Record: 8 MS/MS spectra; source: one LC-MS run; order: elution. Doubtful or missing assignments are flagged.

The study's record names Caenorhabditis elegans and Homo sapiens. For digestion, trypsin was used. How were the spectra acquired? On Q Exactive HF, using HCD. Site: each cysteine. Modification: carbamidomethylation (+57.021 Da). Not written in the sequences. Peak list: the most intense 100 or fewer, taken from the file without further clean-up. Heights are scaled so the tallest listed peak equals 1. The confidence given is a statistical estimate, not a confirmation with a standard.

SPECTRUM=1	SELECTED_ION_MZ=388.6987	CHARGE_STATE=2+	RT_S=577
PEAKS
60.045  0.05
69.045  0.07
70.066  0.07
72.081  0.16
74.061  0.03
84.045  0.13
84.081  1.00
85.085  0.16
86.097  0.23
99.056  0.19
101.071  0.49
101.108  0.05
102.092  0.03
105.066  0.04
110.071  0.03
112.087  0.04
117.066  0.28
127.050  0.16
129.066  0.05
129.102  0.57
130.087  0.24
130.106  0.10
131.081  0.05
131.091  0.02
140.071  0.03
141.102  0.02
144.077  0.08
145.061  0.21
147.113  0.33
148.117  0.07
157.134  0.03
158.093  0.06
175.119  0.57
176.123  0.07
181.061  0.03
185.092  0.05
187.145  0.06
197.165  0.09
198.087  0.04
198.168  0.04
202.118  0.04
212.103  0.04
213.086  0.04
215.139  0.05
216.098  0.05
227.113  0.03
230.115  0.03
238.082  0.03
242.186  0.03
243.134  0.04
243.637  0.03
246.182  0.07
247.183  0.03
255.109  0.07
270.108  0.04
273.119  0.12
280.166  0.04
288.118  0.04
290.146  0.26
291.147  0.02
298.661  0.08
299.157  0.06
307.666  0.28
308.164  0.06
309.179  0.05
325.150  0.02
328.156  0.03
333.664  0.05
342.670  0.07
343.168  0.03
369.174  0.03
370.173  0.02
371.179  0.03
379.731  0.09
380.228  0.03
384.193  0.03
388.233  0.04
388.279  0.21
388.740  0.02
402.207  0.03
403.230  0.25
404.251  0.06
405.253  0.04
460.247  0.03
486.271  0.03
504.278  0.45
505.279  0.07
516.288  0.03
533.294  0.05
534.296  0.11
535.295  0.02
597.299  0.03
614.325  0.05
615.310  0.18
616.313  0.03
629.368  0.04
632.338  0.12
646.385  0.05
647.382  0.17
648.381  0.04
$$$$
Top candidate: GSQTIDR 85%
Peaks accounted for: 175.119 y1+ +R, 290.146 y2+ +D, 403.230 y3+ +I, 504.278 y4+ +T, 632.338 y5+ +Q, 145.061 b2+ +GS, 273.119 b3+ +Q, 158.093 y1-NH3+, 486.271 y4-H2O+, 614.325 y5-H2O+, 615.310 y5-NH3+, 307.666 y5-H2O++, 127.050 b2-H2O+, 255.109 b3-H2O+, 117.066 a2+, 60.045 imm. S, 74.061 imm. T, 84.045 imm. Q-NH3, 86.097 imm. L/I, 101.071 imm. Q, 112.087 imm. R-NH3, 176.123 y1+ isotope, 291.147 y2+ isotope, 505.279 y4+ isotope, 616.313 y5-NH3+ isotope

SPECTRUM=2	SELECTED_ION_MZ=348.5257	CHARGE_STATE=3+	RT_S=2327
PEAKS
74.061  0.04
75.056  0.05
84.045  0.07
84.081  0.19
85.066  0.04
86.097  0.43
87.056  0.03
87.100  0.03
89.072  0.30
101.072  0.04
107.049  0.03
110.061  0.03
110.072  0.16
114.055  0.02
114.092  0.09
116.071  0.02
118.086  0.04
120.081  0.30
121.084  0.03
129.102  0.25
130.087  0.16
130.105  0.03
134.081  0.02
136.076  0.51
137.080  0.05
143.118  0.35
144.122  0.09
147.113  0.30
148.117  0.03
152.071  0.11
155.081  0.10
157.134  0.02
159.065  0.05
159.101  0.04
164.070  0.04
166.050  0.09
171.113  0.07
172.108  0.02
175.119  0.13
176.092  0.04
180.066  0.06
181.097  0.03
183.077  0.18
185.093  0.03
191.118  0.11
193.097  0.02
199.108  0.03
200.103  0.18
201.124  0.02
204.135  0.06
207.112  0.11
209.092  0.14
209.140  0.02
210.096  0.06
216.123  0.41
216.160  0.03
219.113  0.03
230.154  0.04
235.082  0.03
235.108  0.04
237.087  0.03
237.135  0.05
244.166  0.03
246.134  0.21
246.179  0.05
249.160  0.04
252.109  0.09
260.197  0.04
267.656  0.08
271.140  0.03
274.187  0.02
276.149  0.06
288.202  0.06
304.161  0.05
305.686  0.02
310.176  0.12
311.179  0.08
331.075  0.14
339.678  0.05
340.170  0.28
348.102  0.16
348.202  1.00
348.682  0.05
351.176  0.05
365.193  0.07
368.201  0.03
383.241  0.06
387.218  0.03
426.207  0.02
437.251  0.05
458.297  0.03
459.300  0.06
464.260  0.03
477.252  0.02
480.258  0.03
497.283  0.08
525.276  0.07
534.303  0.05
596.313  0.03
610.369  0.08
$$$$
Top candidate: unidentified

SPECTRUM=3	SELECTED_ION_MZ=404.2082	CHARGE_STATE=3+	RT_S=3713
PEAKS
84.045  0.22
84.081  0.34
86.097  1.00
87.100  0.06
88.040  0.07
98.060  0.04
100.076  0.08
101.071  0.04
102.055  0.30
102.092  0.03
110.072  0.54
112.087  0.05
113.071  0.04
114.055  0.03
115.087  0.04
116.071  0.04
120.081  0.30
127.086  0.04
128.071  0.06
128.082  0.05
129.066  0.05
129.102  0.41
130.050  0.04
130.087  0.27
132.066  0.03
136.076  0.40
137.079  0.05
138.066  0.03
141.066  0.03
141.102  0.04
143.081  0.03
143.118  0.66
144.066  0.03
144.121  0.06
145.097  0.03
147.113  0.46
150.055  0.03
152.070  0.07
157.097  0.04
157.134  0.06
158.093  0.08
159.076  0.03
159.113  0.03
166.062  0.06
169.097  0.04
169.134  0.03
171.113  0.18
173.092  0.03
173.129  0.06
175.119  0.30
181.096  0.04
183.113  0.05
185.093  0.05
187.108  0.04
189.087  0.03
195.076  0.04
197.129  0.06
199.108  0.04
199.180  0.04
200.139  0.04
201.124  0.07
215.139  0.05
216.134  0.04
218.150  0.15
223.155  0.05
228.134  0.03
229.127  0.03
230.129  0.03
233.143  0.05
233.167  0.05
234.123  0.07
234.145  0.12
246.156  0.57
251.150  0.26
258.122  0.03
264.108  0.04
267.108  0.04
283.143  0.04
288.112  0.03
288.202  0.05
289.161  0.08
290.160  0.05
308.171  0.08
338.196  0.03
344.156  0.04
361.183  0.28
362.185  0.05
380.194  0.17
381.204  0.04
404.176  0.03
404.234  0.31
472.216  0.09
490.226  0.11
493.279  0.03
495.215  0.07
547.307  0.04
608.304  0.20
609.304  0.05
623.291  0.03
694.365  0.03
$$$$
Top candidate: none found

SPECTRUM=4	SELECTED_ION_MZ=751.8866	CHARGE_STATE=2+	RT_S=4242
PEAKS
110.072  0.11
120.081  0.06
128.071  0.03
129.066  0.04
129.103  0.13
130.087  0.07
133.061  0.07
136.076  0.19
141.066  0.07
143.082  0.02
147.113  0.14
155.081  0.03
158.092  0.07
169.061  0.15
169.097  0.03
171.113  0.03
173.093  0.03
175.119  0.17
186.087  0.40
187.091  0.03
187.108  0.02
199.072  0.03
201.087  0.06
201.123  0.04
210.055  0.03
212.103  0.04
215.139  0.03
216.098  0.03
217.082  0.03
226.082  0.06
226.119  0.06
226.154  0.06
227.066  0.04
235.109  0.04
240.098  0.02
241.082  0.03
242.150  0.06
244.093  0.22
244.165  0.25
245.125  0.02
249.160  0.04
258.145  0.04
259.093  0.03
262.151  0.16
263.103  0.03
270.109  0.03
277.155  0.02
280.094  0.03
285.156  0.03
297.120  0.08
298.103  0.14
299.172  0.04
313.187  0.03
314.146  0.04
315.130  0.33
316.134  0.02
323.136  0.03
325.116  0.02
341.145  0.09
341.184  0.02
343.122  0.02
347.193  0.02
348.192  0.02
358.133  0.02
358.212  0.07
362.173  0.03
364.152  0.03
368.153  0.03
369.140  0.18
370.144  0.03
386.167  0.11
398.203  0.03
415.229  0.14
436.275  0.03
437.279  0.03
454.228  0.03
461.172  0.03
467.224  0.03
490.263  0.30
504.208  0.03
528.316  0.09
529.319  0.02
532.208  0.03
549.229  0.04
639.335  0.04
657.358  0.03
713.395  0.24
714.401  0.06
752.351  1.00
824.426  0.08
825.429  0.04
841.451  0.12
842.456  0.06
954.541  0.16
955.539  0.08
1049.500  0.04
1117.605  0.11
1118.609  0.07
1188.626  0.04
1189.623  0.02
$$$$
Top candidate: NEAARMAALVEAEK 35%
Peaks accounted for: 147.113 y1+ +K, 347.193 y3+ +AE, 1117.605 y10+, 244.093 b2+ +NE, 315.130 b3+ +A, 386.167 b4+ +A, 129.103 y1-H2O+, 130.087 y1-NH3+, 258.145 y2-H2O+, 226.082 b2-H2O+, 227.066 b2-NH3+, 297.120 b3-H2O+, 298.103 b3-NH3+, 368.153 b4-H2O+, 369.140 b4-NH3+, 216.098 a2+, 316.134 b3+ isotope, 370.144 b4-NH3+ isotope, 1118.609 y10+ isotope

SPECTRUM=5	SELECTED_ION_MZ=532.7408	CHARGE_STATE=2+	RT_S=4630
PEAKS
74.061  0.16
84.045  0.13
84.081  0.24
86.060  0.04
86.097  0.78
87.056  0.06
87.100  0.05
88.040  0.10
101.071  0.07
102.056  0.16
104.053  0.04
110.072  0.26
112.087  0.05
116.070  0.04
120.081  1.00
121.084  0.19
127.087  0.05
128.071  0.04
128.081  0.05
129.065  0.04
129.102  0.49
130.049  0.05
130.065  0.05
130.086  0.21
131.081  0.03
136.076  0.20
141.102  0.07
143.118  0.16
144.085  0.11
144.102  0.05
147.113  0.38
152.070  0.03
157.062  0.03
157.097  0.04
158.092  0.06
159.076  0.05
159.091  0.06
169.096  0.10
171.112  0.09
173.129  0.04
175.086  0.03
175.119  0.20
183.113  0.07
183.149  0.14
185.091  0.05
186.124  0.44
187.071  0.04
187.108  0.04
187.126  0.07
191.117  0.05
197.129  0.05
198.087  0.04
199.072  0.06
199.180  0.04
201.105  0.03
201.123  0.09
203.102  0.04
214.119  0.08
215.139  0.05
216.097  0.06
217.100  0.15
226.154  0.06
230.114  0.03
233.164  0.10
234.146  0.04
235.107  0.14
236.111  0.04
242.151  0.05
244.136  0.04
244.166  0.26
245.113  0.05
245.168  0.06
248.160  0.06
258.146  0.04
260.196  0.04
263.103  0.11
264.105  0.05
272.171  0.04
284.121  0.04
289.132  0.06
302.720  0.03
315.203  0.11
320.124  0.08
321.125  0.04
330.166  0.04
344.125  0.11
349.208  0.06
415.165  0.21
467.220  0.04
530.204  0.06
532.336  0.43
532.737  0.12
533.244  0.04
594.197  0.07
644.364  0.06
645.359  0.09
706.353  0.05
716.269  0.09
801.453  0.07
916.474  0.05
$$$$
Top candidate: no confident match

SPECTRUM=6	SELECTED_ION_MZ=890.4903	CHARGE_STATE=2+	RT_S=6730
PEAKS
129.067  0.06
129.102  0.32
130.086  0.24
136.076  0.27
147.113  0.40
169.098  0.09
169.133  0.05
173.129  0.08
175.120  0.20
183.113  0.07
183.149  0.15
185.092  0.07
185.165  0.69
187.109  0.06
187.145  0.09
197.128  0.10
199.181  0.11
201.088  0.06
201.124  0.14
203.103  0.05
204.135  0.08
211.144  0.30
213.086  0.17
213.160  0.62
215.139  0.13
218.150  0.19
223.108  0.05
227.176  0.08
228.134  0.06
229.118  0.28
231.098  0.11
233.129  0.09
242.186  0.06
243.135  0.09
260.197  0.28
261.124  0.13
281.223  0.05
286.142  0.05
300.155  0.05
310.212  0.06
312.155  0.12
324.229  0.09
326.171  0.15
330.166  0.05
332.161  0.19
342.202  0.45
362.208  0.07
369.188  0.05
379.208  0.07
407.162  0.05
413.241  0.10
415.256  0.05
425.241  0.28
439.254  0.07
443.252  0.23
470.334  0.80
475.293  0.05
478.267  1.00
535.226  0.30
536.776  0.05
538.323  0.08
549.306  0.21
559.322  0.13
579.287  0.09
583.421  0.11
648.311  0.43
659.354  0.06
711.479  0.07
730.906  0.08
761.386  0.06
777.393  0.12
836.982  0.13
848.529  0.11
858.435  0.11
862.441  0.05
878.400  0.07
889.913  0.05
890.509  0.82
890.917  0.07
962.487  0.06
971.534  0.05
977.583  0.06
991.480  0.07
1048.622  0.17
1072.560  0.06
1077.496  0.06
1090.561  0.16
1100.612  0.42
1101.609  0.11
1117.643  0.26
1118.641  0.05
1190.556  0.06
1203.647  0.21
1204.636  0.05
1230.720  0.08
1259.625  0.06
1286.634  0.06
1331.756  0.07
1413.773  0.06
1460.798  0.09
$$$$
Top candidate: unassigned

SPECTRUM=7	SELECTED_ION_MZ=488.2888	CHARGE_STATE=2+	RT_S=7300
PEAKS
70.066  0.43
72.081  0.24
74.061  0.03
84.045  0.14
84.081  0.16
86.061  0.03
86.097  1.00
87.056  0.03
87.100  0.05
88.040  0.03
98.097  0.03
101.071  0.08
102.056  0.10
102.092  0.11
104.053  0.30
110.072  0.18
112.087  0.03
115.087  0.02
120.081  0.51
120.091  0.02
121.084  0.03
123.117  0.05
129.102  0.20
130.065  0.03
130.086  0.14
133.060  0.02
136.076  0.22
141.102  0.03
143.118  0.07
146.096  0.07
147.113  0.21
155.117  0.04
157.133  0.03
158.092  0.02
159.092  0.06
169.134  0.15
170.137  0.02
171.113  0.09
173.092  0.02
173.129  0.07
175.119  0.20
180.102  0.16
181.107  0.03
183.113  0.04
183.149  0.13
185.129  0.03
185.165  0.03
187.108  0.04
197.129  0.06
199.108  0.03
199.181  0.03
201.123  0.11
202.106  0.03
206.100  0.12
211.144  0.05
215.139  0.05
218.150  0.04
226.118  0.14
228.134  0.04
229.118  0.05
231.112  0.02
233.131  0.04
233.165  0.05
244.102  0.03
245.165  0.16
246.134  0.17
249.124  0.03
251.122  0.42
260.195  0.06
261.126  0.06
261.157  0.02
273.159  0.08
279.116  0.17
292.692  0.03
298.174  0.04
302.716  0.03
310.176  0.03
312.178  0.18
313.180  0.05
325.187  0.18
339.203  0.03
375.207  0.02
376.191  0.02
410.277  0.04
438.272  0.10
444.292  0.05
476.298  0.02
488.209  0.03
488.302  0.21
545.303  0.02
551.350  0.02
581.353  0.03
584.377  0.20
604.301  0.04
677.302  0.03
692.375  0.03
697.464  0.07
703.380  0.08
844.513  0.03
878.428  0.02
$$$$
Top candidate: MFLPQVIK 80%
Peaks accounted for: 147.113 y1+ +K, 260.195 y2+ +I, 584.377 y5+ +PQV, 292.692 y5++, 697.464 y6+ +L, 279.116 b2+ +MF, 129.102 y1-H2O+, 130.086 y1-NH3+, 251.122 a2+, 183.149 int LP-CO, 211.144 int LP, 226.118 int PQ, 228.134 int QV, 233.165 int FL-CO, 261.157 int FL, 325.187 int PQV, 339.203 int LPQ, 438.272 int LPQV, 70.066 imm. P, 72.081 imm. V, 84.045 imm. Q-NH3, 84.081 imm. K-NH3, 86.097 imm. L/I, 101.071 imm. Q, 104.053 imm. M, 120.081 imm. F, 87.100 imm. L/I isotope, 121.084 imm. F isotope

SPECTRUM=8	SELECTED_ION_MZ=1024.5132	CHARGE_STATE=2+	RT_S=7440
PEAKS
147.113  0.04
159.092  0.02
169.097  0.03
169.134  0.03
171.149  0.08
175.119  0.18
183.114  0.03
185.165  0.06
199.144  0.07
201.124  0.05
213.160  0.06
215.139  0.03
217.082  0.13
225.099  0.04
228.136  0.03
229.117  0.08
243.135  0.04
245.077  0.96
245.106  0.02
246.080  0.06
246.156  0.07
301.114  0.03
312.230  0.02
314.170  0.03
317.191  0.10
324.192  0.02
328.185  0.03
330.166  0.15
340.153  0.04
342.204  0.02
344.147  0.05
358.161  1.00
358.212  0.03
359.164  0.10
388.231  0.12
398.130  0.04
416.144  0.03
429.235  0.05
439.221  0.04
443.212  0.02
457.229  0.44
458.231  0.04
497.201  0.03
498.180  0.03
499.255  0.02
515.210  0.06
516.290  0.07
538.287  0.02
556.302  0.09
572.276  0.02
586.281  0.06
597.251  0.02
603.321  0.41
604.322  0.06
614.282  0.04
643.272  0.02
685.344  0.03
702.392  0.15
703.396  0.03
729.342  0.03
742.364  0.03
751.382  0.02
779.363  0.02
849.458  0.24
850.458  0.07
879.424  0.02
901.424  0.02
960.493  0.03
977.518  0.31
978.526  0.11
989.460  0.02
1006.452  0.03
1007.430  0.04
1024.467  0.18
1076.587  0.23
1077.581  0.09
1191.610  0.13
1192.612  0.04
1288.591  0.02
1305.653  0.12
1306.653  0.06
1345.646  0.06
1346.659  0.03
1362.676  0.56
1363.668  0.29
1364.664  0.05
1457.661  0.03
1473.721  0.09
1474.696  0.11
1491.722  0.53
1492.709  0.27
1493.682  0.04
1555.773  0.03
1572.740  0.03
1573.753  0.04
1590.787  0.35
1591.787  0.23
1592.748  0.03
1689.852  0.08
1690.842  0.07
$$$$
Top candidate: unassigned
Some peaks fit a peptide that may have been co-isolated: DEIVVEGNDVQFVSQAAAR/2 at m/z 1024.01, with 175.119 y1+, 245.077 b2+, 246.156 y2+, 317.191 y3+, 358.161 b3+, 388.231 y4+, 457.229 b4+, 516.290 y5+, 556.302 b5+, 603.321 y6+, 685.344 b6+, 702.392 y7+, 742.364 b7+, 849.458 y8+, 977.518 y9+, 1076.587 y10+, 1191.610 y11+, 1305.653 y12+, 1362.676 y13+, 1491.722 y14+, 1590.787 y15+, 1689.852 y16+